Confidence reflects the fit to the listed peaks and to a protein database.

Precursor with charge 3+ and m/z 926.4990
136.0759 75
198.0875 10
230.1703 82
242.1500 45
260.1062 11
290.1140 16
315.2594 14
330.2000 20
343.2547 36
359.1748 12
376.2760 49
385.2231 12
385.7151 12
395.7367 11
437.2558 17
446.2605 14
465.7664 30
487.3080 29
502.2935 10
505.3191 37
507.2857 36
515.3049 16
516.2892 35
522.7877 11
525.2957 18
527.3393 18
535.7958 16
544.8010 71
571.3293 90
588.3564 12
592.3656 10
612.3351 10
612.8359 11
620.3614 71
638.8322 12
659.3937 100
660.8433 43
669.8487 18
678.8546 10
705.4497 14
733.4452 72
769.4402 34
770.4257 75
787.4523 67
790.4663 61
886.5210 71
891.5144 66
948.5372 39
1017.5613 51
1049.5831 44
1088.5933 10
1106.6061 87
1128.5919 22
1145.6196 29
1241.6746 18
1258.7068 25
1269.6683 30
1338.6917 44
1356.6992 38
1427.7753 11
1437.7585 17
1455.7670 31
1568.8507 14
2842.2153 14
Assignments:
376.2760  y1
505.3191  y2
343.2547  b1
620.3614  b3
733.4452  b4
790.4663  b5
891.5144  b6
948.5372  b7
1049.5831  b8
1106.6061  b9
1269.6683  b10
1356.6992  b11
1455.7670  b12
1568.8507  b13
487.3080  y2-18
1017.5613  y7-64
1145.6196  y8-64
1258.7068  y9-64
1088.5933  b9-18
1338.6917  b11-18
1437.7585  b12-18
315.2594  a1
592.3656  a3
705.4497  a4
1241.6746  a10
1427.7753  a12
242.1500  LQ internal
136.0759  imm(Y)
230.1703  whole tag
Best hit: (tmt)-IYNLGTGTGYSVLQM(ox)VQAMEK(tmt) (70%); (tmt)-IYNLGTGTGYSVLQMVQAM(ox)EK(tmt) (20%)
The fragments leave the site open.
Source protein: UDP-glucose 4-epimerase (GALE, Q14376)
Location: 266-286
Organism: Homo sapiens
Observed mass: 2776.475 Da

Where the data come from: The sample material stems from Homo sapiens. Sample conditions: material: lung tissue; clinical group: never-smoker lung adenocarcinoma without EGFR or ALK alteration; extract: tryptic peptides, high-pH reversed-phase fraction, global proteome; fraction: 24. For digestion, trypsin was used. Acquisition details: instrument Q Exactive, fragmentation HCD.